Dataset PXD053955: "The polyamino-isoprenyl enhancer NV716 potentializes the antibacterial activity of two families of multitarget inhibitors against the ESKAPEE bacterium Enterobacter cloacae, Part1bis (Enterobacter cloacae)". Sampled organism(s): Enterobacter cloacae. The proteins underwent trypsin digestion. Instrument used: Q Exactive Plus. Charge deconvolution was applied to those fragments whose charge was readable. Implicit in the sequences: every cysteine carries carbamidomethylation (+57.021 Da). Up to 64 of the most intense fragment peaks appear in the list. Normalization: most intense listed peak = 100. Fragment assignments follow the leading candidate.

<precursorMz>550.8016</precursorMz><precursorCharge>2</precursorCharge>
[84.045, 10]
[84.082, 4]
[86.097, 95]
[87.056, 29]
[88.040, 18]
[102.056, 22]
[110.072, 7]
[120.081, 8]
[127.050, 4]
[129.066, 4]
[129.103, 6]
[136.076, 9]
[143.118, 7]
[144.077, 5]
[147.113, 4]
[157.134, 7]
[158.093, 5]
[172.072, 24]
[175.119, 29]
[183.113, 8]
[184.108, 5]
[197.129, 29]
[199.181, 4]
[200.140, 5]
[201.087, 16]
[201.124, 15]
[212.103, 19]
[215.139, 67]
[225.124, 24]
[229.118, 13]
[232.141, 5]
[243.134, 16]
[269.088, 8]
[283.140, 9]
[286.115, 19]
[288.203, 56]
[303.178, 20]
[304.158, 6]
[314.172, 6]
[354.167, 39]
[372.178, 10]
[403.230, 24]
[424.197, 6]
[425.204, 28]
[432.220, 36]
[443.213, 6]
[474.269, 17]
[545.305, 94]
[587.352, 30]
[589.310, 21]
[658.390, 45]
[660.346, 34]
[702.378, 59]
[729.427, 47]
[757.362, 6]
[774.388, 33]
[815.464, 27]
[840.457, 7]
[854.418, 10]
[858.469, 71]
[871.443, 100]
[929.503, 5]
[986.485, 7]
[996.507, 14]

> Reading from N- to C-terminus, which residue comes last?
Arginine, written R.

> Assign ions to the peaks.
86.10 Imm-L/I, 545.31 y(5), 858.47 y(8), 215.14 a(2), 729.43 y(7), 658.39 y(6), 354.17 b(3)-H2O, 432.22 y(4), 175.12 y(1), 425.20 b(4)-H2O, 225.12 b(2)-H2O, 102.06 a(1), 303.18 y(3), 201.09 internal EA, 243.13 b(2), 372.18 b(3), 84.05 Imm-E-H2O, 840.46 y(8)-H2O, 443.21 b(4), 314.17 internal IEA, 158.09 y(1)-NH3, 232.14 y(2), 129.07 internal AG

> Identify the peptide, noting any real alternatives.
EIEAIIEAGR, probability 0.99